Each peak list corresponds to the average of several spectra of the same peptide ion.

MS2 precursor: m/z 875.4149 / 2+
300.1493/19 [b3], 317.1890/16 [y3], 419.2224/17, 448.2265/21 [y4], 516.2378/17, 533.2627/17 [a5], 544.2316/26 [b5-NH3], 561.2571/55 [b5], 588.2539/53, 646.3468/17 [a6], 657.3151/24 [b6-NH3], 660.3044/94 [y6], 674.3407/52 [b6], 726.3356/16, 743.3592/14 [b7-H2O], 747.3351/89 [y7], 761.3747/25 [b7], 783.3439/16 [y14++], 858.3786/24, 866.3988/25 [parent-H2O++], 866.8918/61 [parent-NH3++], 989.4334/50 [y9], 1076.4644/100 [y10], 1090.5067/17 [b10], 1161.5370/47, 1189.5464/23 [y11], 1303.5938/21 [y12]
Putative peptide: IADFNLSNQSPDMAAR, 99%
Elemental formula: C73H116N22O26S
Theoretical neutral mass: 1748.8152 Da
Share of listed intensity explained: 82%
Cleavages seen: 10 of 15

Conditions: Source organism: Zea mays. Fragmented using CID.